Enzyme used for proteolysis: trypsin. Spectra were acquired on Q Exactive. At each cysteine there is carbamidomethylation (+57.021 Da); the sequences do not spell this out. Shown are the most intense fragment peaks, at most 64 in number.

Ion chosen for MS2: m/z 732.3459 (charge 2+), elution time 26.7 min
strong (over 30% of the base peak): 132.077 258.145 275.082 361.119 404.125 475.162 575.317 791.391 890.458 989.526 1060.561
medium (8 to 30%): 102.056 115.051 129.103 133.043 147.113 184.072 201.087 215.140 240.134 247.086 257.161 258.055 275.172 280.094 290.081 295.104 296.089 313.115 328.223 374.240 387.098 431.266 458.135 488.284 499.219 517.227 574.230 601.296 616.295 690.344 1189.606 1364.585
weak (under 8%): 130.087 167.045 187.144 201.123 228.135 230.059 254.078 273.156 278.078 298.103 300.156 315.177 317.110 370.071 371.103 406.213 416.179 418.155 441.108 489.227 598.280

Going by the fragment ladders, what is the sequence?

Precursor m/z 732.3459, charge 2+, neutral mass 1462.677 Da.

We read the y series from the C-terminus, starting from water plus a proton (19.018):
y1 147.113: +128.095 = K
y2 275.172: +128.059 = Q
y3 374.240: +99.068 = V
y4 431.266: +57.026 = G
y5 488.284: +57.018 = G
y6 575.317: +87.033 = S
y7 690.344: +115.027 = D
y8 791.391: +101.047 = T
y9 890.458: +99.067 = V
y10 989.526: +99.068 = V
y11 1060.561: +71.035 = A
y12 1189.606: +129.045 = E
Remainder from the last y ion to MH+: 274.08 = a gap consistent with C(+57.02) + N

We read the b series from the N-terminus, starting from a proton (1.007):
b2 275.082: +274.075 = a gap consistent with C(+57.02) + N
b3 404.125: +129.043 = E
b4 475.162: +71.037 = A
b5 574.230: +99.068 = V

Result: [274.075 Da]EAVVTDSGGVQK, incomplete where a mass is shown.

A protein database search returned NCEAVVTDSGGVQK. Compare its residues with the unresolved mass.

NC(cam) accounts for the 274.075 gap (calc. 274.074).
The peptide's calculated mass is 1462.672 Da.

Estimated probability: 99%
Peak annotations: 102.056 E immonium; 115.051 int GG; 129.103 y1-H2O; 130.087 y1-NH3; 133.043 C(cam) immonium; 147.113 y1; 201.087 int EA; 201.123 int VT; 228.135 int VQ; 247.086 a2; 257.161 y2-H2O; 258.055 b2-NH3; 258.145 y2-NH3; 275.082 b2; 275.172 y2; 290.081 int CE; 300.156 int EAV; 317.110 int DSGG; 361.119 int CEA; 374.240 y3; 387.098 b3-NH3; 404.125 b3; 431.266 y4; 458.135 b4-NH3; 475.162 b4; 488.284 y5; 574.230 b5; 575.317 y6; 690.344 y7; 791.391 y8; 890.458 y9; 989.526 y10; 1060.561 y11; 1189.606 y12